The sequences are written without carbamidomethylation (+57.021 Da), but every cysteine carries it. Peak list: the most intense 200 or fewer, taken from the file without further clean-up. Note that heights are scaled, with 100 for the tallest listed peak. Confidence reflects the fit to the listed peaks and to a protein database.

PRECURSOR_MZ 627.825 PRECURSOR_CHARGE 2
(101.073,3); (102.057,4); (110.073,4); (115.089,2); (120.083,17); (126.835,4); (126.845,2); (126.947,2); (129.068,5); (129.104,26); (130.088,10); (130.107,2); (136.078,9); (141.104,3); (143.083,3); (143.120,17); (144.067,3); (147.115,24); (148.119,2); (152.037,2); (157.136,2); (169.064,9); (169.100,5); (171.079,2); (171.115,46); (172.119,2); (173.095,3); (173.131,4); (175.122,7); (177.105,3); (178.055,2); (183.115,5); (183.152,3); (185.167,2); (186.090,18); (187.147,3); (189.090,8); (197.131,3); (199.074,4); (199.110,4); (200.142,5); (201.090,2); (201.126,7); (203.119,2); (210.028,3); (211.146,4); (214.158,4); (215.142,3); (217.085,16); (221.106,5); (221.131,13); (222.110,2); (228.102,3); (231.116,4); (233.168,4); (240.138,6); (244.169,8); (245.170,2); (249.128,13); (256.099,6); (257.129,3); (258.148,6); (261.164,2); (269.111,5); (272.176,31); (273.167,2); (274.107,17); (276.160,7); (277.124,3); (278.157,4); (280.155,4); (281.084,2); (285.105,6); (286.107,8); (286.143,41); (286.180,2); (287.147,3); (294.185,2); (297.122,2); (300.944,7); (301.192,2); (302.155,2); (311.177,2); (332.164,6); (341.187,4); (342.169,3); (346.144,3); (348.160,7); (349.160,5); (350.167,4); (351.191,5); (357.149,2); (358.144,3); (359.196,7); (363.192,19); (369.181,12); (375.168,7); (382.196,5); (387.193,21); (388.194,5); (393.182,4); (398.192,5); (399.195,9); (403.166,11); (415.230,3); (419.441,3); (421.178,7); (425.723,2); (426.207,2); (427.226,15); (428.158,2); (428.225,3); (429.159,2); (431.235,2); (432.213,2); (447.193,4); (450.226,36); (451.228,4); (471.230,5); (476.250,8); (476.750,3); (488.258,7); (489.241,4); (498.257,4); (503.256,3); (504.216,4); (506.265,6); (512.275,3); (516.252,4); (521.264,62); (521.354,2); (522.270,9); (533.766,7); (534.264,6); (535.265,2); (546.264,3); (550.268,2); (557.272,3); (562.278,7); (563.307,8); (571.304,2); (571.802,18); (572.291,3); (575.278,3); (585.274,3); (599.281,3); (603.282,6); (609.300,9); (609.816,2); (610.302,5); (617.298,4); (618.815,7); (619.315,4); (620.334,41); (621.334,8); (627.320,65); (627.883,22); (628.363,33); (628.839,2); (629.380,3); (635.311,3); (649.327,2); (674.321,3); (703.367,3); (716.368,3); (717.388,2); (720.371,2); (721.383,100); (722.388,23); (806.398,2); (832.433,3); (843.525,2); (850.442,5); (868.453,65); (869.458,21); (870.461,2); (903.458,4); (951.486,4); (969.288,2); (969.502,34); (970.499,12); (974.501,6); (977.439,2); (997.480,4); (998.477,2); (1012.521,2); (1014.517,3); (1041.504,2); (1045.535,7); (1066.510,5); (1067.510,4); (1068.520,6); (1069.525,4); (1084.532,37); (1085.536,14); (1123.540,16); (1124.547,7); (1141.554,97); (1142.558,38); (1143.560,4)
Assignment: IGDTFTVASSEK
Posterior probability: 0.99
Could also be: nothing close
Modifications: none | Molecular formula: C54H87N13O21 | Calculated mass: 1253.6139 Da | Matched intensity: 62% | Order taken from the database: none
What each peak is: Imm-E = 102.057; Imm-F = 120.083; y1-H2O = 129.104; y1-NH3 = 130.088; y1-H2O 13C = 130.107; a2 = 143.120; y1 = 147.115; y1 13C = 148.119; b2 = 171.115; b2 13C = 172.119; int(TV-CO) = 173.131; int(TV-H2O) = 183.115; int(DT-CO) = 189.090; int(DT-H2O) = 199.074; int(TV) = 201.126; int(DT) = 217.085; int(TF-CO) = 221.131; int(TF-H2O) = 231.116; int(TF) = 249.128; int(GDT-H2O) = 256.099; a3 = 258.148; int(GDT) = 274.107; y2 = 276.160; b3 = 286.143; b3 13C = 287.147; y6-NH3 2+ = 302.155; a4 = 359.196; y3 = 363.192; b4-H2O = 369.181; b4 = 387.193; b4 13C = 388.194; int(GDTF) = 421.178; y8-H2O 2+ = 425.723; y4-H2O = 432.213; y4 = 450.226; y4 13C = 451.228; y9-H2O 2+ = 476.250; y9-H2O 2+ 13C = 476.750; y5-H2O = 503.256; b5-H2O = 516.252; y5 = 521.264; y5 13C = 522.270; y10-H2O 2+ = 533.766; y10-H2O 2+ 13C = 534.264; y11-H2O 2+ = 562.278; b6-H2O = 617.298; parent-H2O 2+ = 618.815; parent-H2O 2+ 13C = 619.315; y6 = 620.334; y6 13C = 621.334; b6 = 635.311; y7-H2O = 703.367; b7-H2O = 716.368; y7 = 721.383; y7 13C = 722.388; y8-H2O = 850.442; y8 = 868.453; y8 13C = 869.458; y8 13C2 = 870.461; y9-H2O = 951.486; y9 = 969.502; y9 13C = 970.499; y10 = 1084.532; y10 13C = 1085.536; y11-H2O = 1123.540; y11-H2O 13C = 1124.547; y11 = 1141.554; y11 13C = 1142.558; y11 13C2 = 1143.560

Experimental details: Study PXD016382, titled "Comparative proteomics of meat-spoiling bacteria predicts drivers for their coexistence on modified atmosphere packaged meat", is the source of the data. Sample conditions: material: bacterial cells; medium: meat simulation medium; time: exponential growth phase. The proteins were cleaved with trypsin. Fragmentation was carried out by HCD, with Q Exactive HF-X as the instrument.